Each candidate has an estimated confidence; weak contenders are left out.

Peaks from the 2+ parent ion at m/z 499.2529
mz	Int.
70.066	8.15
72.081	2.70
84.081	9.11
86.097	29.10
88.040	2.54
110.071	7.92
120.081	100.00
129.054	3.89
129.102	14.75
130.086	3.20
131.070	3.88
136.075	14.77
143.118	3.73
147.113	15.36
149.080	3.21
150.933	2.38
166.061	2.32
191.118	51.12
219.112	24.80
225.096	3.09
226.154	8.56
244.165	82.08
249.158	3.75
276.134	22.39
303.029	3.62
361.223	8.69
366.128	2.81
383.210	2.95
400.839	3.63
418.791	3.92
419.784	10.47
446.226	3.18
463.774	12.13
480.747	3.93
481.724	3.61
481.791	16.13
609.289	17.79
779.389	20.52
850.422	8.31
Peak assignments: 147.113 = y1; 244.165 = y2; 446.226 = y4; 609.289 = y5; 779.389 = y7; 850.422 = y8; 219.112 = b2; 276.134 = b3; 129.102 = y1-H2O; 130.086 = y1-NH3; 226.154 = y2-H2O; 191.118 = a2; 366.128 = int YSD; 70.066 = imm(P); 84.081 = imm(K-NH3); 86.097 = imm(L/I); 88.040 = imm(D); 120.081 = imm(F); 136.075 = imm(Y)
Putative IDs:
#1 FAGIYSDPK, confident
Modifications: none
Elemental formula: C47H68N10O14
Monoisotopic mass: 996.4916 Da
Share of listed intensity explained: 81%
From protein: Pre-rRNA-processing protein ESF1 (ESF1, Q06344)
Species: Saccharomyces cerevisiae
Measured neutral mass: 996.491 Da
Residues whose order the peaks leave open: S6-D7

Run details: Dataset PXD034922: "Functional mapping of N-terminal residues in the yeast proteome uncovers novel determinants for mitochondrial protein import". Source organism: Saccharomyces cerevisiae. IgG affinity purification of protein A-tagged NAT subunits with ribosomes; overnight trypsin digestion; nanoLC C18 50 cm column, 98 min gradient; Q Exactive Plus, positive mode, Top20 data-dependent HCD. Sample details: strain: BY4741; material: cells; genotype: NAT3-protein A tagged; treatment: bait Nat3p (NatB); extract: IgG affinity purification of translating ribosomes (sel-TRAP). The proteins were cleaved with trypsin. Dissociation method: HCD.